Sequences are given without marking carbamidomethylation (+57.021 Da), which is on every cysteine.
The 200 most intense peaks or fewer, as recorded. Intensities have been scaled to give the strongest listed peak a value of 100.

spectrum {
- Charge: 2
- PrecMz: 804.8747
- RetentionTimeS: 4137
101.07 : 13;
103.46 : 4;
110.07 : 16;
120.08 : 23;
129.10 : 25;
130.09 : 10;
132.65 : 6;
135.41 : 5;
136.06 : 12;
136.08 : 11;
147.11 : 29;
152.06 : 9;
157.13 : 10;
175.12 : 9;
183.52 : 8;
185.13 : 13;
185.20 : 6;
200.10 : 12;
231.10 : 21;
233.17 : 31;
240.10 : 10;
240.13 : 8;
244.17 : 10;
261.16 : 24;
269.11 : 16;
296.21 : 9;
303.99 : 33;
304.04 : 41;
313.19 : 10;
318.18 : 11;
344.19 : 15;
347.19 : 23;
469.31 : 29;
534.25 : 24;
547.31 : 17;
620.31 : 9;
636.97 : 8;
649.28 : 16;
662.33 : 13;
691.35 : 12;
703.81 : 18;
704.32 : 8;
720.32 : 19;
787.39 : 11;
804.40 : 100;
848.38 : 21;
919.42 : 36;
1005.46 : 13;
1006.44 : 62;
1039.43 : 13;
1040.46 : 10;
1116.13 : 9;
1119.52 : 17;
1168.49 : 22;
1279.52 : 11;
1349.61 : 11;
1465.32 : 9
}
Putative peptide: LAQQEDDFDSIAEK [very high]
Error: +2.1 ppm; Bond coverage: 8 of 13
Assignments: imm. Q = 101.07; imm. F = 120.08; y1-H2O = 129.10; y1-NH3 = 130.09; y1 = 147.11; a2 = 157.13; b2 = 185.13; b3 = 313.19; y3 = 347.19; y5 = 547.31; y6 = 662.33; y12-H2O^2+ = 703.81; y9 = 1039.43; y10 = 1168.49; y11-NH3 = 1279.52
Probable co-eluting peptide: LFTELSAQADSQGDK (2+), giving b2 = 261.16; y5 = 534.25; y6 = 649.28; y10 = 1006.44; y11 = 1119.52; y13 = 1349.61

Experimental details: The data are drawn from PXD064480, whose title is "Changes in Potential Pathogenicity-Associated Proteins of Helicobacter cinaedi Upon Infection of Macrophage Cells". Sample organism: Helicobacter cinaedi CCUG 18818 = ATCC BAA-847. The sample: strain: ATCC BAA-847. The digestion used trypsin. The instrument used was Q Exactive HF.